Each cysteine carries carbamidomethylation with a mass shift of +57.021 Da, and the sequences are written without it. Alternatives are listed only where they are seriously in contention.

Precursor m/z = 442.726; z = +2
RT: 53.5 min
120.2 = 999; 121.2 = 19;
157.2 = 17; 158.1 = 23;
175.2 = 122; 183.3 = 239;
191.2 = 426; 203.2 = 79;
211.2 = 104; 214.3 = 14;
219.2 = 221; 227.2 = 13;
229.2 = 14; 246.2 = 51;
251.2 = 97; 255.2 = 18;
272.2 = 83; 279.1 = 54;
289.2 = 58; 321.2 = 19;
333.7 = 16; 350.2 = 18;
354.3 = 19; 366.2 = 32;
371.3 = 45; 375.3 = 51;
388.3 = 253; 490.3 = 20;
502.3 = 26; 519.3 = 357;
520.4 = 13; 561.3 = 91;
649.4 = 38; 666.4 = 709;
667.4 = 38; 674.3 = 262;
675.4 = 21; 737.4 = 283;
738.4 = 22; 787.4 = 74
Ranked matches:
* FAFMVNR (0.99)
Theoretical neutral mass: 883.4374 Da
Explained intensity: 55%
Bonds covered: 6 of 6
Protein: Uncharacterized protein (SPN3US_0103, G5DEJ6)
Residues: 191-197
Taxon: Salmonella phage
Residues the ladder does not order: none
Annotation: y1-H2O at 157.2; y1-NH3 at 158.1; y1 at 175.2; a2 at 191.2; b2 at 219.2; y2-NH3 at 272.2; y2 at 289.2; b3 at 366.2; y3-NH3 at 371.3; y3 at 388.3; y4-NH3 at 502.3; y4 at 519.3; y4 M+1 at 520.4; y5-NH3 at 649.4; y5 at 666.4; y5 M+1 at 667.4; y6 at 737.4; y6 M+1 at 738.4

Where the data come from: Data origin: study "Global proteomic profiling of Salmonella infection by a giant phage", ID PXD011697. Taxon: Salmonella phage SPN3US. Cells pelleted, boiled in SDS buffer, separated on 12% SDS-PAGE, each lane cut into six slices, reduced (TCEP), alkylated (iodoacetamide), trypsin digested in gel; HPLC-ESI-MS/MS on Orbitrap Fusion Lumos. The sample: material: cells; medium: M9CA medium with glucose. Proteins were cut into peptides with trypsin. Instrument of acquisition: Orbitrap Fusion Lumos. Expect fragment mass errors of up to 0.5 m/z.